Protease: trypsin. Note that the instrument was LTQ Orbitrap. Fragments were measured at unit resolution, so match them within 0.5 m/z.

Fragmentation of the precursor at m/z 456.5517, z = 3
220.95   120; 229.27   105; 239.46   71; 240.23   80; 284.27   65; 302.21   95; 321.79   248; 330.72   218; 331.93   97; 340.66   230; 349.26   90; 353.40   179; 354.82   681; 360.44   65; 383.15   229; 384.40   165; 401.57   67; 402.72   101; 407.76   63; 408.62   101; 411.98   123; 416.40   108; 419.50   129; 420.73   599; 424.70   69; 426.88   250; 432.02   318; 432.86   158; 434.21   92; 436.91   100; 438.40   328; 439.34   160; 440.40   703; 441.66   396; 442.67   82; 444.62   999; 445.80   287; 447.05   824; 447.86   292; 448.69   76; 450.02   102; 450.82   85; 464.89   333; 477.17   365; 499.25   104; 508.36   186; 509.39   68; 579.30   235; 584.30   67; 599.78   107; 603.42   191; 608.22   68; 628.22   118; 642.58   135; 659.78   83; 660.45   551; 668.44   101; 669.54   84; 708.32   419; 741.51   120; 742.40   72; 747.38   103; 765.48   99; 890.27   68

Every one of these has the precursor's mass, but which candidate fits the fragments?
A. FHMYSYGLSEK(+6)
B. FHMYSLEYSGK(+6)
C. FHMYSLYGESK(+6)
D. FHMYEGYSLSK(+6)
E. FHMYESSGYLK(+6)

Answer: D

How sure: confident, 99%
Annotation: 220.95 (y_4²⁺); 240.23 (y_2); 302.21 (y_5²⁺); 330.72 (y_6²⁺); 353.40 (y_3); 354.82 (b_5²⁺); 383.15 (b_6²⁺); 407.76 (y_10³⁺); 440.40 (y_4); 464.89 (b_7²⁺); 477.17 (y_8²⁺); 499.25 (b_8-H2O²⁺); 508.36 (b_8²⁺); 579.30 (b_4); 603.42 (y_5); 608.22 (b_10²⁺); 660.45 (y_6); 708.32 (b_5); 747.38 (b_6-H2O); 765.48 (b_6)